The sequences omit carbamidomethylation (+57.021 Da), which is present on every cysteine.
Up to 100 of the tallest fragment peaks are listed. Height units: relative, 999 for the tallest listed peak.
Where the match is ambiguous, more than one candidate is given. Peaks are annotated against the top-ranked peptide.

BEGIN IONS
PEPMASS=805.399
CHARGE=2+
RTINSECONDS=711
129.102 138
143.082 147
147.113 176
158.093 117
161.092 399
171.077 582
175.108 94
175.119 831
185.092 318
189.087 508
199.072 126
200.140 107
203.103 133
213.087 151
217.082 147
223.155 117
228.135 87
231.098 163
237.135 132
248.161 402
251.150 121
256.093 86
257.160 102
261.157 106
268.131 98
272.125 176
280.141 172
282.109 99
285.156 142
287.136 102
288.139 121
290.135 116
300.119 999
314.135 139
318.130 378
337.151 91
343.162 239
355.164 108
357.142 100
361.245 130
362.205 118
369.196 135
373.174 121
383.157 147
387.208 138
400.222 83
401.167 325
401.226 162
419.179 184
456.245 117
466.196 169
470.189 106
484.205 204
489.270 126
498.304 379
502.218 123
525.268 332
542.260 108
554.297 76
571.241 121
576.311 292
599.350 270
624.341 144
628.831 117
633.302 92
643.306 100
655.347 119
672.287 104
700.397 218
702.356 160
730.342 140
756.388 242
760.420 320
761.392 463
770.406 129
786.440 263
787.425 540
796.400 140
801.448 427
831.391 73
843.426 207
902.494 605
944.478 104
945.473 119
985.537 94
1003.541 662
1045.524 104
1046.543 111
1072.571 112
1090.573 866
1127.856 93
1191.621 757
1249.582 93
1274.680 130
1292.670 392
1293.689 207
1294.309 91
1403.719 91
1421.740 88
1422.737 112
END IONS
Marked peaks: 147.113 (y1 +K); 248.161 (y2 +T); 361.245 (y3 +I); 498.304 (y4 +H); 599.350 (y5 +T); 700.397 (y6 +T); 801.448 (y7 +T); 401.226 (y7^2); 902.494 (y8 +T); 1003.541 (y9 +T); 1090.573 (y10 +S); 1191.621 (y11 +T); 1292.670 (y12 +T); 189.087 (b2 +TS); 318.130 (b3 +E); 419.179 (b4 +T); 129.102 (y1-H2O); 985.537 (y9-H2O); 1072.571 (y10-H2O); 702.356 (y13-H2O^2); 171.077 (b2-H2O); 300.119 (b3-H2O); 401.167 (b4-H2O); 502.218 (b5-H2O); 161.092 (a2); 290.135 (a3); 796.400 (precursor-H2O^2); 175.108 (internal TT-CO); 185.092 (internal TT-H2O); 199.072 (internal SE-H2O); 203.103 (internal TT); 213.087 (internal ET-H2O); 217.082 (internal SE); 223.155 (internal HI-CO); 231.098 (internal ET); 251.150 (internal HI)
Match: TSETTSTTTTTHITK
Confidence: 99%
Mods: none
Elemental formula: C65H112N18O29
Monoisotopic mass: 1608.7843 Da
Bonds covered: 13 of 14
From protein: Band 4.1-like protein 3 (EPB41L3, Q9Y2J2)
Neutral mass: 1608.783 Da

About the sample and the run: Sample: Homo sapiens. Sample conditions: clinical group: histologically normal; time: adult; material: monocytes; extract: basic reversed-phase peptide fractionation; method: basic reversed-phase fractionation, LTQ Orbitrap Elite; fraction: 11. Method used for fragmentation: HCD.